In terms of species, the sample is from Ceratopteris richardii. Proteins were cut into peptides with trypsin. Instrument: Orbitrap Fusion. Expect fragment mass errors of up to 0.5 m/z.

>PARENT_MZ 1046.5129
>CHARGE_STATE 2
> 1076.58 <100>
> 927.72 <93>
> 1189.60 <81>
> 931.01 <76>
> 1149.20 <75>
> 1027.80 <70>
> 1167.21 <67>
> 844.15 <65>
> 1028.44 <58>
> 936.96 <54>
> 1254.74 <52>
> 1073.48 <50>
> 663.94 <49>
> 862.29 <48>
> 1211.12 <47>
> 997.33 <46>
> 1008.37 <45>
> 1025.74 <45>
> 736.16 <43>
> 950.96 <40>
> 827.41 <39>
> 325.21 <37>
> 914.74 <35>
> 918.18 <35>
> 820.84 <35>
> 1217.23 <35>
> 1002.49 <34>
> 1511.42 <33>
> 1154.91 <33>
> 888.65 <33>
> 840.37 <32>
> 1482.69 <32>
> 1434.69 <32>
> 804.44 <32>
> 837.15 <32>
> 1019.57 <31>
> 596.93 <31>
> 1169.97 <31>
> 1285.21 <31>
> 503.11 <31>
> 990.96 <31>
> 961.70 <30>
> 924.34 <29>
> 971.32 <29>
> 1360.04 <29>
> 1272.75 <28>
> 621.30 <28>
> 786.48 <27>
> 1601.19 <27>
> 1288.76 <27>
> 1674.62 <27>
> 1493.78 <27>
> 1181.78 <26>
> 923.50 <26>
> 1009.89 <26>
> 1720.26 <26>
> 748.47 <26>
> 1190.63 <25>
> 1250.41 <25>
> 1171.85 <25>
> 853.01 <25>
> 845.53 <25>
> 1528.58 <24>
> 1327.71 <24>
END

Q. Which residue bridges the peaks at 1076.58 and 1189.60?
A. The residue matching the gap of 113.02 is leucine or isoleucine (L/I), residue mass 113.08.

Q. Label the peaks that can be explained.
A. y6 (748.47), y8 +GG (862.29), y9 +V (961.70), y10 +D (1076.58), y11 +L (1189.60), y12 +V (1288.76), y18²⁺ (997.33), b7 (804.44), y8-NH3 (845.53), b7-H2O (786.48), y11 M+1 (1190.63)

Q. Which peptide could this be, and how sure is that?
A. VLEEM[+15.9949]DAVLDVGGIFDPEK
Match confidence: 99%
Close rivals: none in contention